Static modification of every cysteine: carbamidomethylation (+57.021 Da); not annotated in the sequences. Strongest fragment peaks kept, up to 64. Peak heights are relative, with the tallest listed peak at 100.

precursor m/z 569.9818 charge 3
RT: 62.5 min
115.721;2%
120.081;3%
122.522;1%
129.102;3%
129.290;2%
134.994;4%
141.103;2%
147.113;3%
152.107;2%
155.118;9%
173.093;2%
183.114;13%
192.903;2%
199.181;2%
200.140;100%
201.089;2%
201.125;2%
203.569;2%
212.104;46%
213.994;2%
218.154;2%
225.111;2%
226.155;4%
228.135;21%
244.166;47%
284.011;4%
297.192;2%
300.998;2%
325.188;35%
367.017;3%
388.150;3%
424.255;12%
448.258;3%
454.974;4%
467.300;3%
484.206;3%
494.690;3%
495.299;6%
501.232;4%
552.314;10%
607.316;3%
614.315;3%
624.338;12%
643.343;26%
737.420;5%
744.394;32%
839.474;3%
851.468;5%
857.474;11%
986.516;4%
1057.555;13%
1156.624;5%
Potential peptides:
1. NIPNIVAELTGDNIPK: 0.99
Bonds covered: 10 of 15 | Protein: Neuroendocrine protein 7B2 (SCG5, P05408) | Residues: 90-105 | Neutral mass: 1706.924 Da
Ion assignments: a2 200.140, y2 244.166, internal PN 212.104, b3 325.188, y7 744.394, y6 643.343, b2 228.135, y10 1057.555, internal PNIV 424.255, internal PNIVAE 624.338, y8 857.474, b5 552.314, b8 851.468, y11 1156.624, y9 986.516, y2-18 226.155, y1 147.113, internal TGDN 388.150, y1-18 129.102, a3 297.192, internal AE 201.089, internal AE-28 173.093

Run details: Source organism: Homo sapiens. Precursor fragmentation: HCD.